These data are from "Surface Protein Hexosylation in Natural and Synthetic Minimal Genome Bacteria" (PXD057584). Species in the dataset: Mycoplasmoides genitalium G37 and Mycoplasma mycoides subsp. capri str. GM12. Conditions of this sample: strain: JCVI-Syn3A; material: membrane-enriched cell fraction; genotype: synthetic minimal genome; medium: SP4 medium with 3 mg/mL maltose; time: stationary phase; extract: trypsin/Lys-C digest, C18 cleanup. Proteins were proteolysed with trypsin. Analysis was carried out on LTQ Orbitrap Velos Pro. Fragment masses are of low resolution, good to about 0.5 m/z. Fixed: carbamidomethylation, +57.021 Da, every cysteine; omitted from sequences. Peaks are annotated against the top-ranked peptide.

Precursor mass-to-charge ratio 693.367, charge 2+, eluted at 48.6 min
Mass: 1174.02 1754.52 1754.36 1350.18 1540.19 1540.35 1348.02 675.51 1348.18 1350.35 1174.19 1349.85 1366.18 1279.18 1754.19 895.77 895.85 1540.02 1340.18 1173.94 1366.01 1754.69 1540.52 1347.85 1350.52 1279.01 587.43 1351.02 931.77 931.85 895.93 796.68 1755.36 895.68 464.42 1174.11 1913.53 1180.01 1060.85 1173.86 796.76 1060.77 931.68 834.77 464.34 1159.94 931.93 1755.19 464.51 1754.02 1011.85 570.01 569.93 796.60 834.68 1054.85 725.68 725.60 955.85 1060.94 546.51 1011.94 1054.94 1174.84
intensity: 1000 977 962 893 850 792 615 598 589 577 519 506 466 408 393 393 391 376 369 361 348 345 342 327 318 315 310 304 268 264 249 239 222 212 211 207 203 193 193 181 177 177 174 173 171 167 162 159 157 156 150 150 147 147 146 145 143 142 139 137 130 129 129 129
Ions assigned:
931.68	y8
587.43	y10²⁺
Interpretation: IVLENEEQVANK
Probability correct: 50%
Precursor neutral mass: 1384.719 Da